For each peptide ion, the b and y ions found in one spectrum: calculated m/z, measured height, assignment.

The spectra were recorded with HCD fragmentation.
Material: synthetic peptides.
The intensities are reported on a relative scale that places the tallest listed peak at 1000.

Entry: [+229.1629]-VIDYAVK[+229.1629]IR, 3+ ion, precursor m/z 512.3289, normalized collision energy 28
<pre>
175.119(140) y1
288.203(10) y2
329.239(50) b1
372.768(10) y4^2
408.287(10) y5^2
442.323(50) b2
489.819(1000) y6^2
547.332(20) y7^2
557.350(570) b3
603.874(60) y8^2
624.392(120) b7^2
680.934(100) b8^2
720.413(40) b4
791.450(60) b5
1093.657(10) y7
</pre>

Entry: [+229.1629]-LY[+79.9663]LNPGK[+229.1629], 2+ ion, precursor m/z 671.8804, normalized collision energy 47
<pre>
343.254(760) b1
376.276(440) y1
433.297(160) y2
530.350(1000) y3
586.284(450) b2
644.393(180) y4
699.368(150) b3
757.477(50) y5
813.411(260) b4
967.485(20) b6
</pre>

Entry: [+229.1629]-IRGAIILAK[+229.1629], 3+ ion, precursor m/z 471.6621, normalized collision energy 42
<pre>
250.181(90) b2^2
278.692(60) b3^2
314.211(190) b4^2
343.254(70) b1
370.753(280) b5^2
376.276(470) y1
427.295(250) b6^2
447.313(1000) y2
483.837(130) b7^2
499.355(40) b2
519.355(40) b8^2
556.377(40) b3
560.397(620) y3
627.414(150) b4
673.481(150) y4
740.498(260) b5
786.565(30) y5
853.582(170) b6
914.624(30) y7
966.666(50) b7
1037.703(30) b8
</pre>

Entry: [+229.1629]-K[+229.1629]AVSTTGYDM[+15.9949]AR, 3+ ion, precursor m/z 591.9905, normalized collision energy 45
<pre>
175.119(1000) y1
246.156(346) y2
294.218(500) b1^2
329.736(603) b2^2
379.270(513) b3^2
393.191(90) y3
422.786(436) b4^2
473.310(333) b5^2
523.834(321) b6^2
552.345(628) b7^2
587.428(179) b1
633.877(115) b8^2
658.465(154) b2
691.390(526) b9^2
757.534(115) b3
844.566(77) b4
945.613(51) b5
1046.661(26) b6
1103.682(64) b7
</pre>

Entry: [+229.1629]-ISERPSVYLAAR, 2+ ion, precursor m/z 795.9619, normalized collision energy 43
<pre>
175.119(1000) y1
246.156(90) y2
317.193(120) y3
343.254(340) b1
430.277(250) y4
450.261(40) b6^2
559.329(220) b3
581.327(180) b8^2
593.341(50) y5
637.869(80) b9^2
715.430(60) b4
779.441(90) y7
876.494(350) y8
1248.670(50) y11
1345.768(60) b10
1416.805(110) b11
</pre>

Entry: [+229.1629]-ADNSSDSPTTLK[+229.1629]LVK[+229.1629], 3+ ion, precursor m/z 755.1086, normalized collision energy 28
<pre>
301.207(120) b1
376.276(290) y1
416.234(310) b2
473.347(120) y4^2
475.344(180) y2
529.889(90) y5^2
530.277(60) b3
580.413(100) y6^2
588.428(130) y3
679.463(190) y8^2
722.979(1000) y9^2
780.492(60) y10^2
819.368(540) b6
824.008(70) y11^2
838.449(280) b12^2
867.524(50) y12^2
894.991(150) b13^2
906.400(110) b7
924.546(300) y13^2
944.525(210) b14^2
945.686(60) y4
982.059(80) y14^2
</pre>

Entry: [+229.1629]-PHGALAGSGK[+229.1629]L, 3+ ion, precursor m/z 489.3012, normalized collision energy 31
<pre>
132.102(40) y1
232.645(50) b2^2
261.155(360) b3^2
296.674(1000) b4^2
317.210(20) y4^2
345.721(20) y5^2
353.216(770) b5^2
381.240(20) y6^2
388.734(230) b6^2
417.245(150) b7^2
460.761(30) b8^2
464.282(60) b2
473.300(30) y8^2
489.360(330) y2
521.303(50) b3
546.381(280) y3
592.340(390) b4
633.413(200) y4
690.435(590) y5
705.424(170) b5
761.472(340) y6
776.462(60) b6
833.483(30) b7
874.556(30) y7
</pre>

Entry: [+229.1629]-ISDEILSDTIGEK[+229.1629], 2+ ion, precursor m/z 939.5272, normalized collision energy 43
<pre>
343.254(470) b1
376.276(530) y1
430.286(160) b2
505.318(130) y2
545.313(1000) b3
546.311(130) y8^2
562.340(470) y3
674.356(850) b4
675.424(70) y4
776.472(190) y5
787.440(310) b5
891.498(50) y6
900.524(120) b6
978.531(70) y7
987.556(40) b7
1091.615(50) y8
1102.583(170) b8
1203.631(20) b9
1333.741(10) y10
1535.800(10) y12
</pre>

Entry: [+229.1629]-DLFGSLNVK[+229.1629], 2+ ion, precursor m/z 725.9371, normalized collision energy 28
<pre>
345.197(770) b1
376.276(1000) y1
458.281(670) b2
475.344(240) y2
589.387(410) y3
605.350(720) b3
662.371(220) b4
702.471(300) y4
749.403(210) b5
789.503(210) y5
846.525(620) y6
862.487(240) b6
976.530(280) b7
993.593(560) y7
1075.599(300) b8
1106.677(270) y8
</pre>